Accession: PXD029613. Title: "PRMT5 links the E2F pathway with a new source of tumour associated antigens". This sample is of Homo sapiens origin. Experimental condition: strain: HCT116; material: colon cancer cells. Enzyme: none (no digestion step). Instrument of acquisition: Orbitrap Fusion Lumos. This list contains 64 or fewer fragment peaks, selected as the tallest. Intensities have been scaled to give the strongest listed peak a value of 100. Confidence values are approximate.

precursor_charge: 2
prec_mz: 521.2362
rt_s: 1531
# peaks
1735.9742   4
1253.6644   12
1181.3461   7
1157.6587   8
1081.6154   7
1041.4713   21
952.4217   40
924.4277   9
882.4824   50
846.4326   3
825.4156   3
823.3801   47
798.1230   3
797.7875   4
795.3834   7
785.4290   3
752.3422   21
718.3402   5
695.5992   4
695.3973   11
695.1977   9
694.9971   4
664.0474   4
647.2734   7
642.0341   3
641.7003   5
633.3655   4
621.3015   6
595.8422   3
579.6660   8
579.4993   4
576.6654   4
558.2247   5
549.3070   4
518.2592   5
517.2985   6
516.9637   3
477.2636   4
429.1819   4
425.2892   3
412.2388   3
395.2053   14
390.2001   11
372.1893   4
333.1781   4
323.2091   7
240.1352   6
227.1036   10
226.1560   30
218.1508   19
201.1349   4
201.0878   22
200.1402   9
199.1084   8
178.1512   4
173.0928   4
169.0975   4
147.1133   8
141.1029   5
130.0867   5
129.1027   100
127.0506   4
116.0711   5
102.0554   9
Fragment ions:
- y(6), 647.2734
- b(3) +KEH, 395.2053
- b(5) +PE, 621.3015
- b(6) +M, 752.3422
- b(7) +A, 823.3801
- b(8) +E, 952.4217
- y(2)-18, 201.0878
- b(2)-18, 240.1352
- a(7), 795.3834
- a(8), 924.4277
- p, 1041.4713
- internal PEMA, 429.1819
- internal PEMAE, 558.2247
- imm. E, 102.0554
Best hit: KEHPEMAEA (secure)
Molecular formula: C43H68N12O16S; Monoisotopic mass: 1040.4597 Da; Mass error: -1.8 ppm; Matched intensity: 33%; Backbone bonds with an ion: 5 of 8; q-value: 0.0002; Protein: Zinc finger and SCAN domain-containing protein 25 (ZSCAN25, Q6NSZ9); Protein positions: 3-11; Taxon: Homo sapiens; Measured neutral mass: 1040.458 Da; Stretches of unproven order: K1-H3, P4-E5